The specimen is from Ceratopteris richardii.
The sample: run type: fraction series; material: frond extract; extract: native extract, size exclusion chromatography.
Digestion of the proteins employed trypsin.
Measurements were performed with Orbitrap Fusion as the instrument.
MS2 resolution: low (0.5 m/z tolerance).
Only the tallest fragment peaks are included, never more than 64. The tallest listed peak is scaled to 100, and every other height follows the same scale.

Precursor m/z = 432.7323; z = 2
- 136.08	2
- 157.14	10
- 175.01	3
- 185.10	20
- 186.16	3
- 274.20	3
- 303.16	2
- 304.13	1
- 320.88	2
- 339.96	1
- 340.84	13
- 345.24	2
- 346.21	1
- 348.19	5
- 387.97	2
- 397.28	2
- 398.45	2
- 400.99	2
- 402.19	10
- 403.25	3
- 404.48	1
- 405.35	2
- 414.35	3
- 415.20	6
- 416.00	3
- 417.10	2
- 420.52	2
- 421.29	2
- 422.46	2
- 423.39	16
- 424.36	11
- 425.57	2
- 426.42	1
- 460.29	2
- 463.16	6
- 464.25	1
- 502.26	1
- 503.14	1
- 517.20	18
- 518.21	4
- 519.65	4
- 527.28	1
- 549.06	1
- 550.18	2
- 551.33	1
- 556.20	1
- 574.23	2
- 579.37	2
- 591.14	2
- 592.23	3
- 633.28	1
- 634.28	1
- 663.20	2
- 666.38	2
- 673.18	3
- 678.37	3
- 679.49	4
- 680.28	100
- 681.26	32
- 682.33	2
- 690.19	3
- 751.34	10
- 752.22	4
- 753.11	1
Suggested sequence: LAYDGAVR (99%)
Modifications: none; Error: -0.1 ppm; Share of listed intensity explained: 73%; Backbone bonds with an ion: 6 of 7; Source protein: glycerophosphodiester phosphodiesterase (KP509_08G056600, A0A8T2UE80); Position in protein: 426-433; Organism: Ceratopteris richardii; Measured neutral mass: 863.450 Da
Identified fragments:
m/z 136.08: immonium Y
m/z 157.14: a2 or y1-H2O
m/z 175.01: y1
m/z 185.10: b2
m/z 274.20: y2
m/z 340.84: y6²⁺
m/z 348.19: b3
m/z 402.19: y4
m/z 403.25: y4 M+1
m/z 423.39: p-H2O²⁺
m/z 463.16: b4
m/z 464.25: b4 M+1
m/z 517.20: y5
m/z 518.21: y5 M+1
m/z 680.28: y6
m/z 681.26: y6 M+1
m/z 690.19: b7
m/z 751.34: y7
m/z 752.22: y7 M+1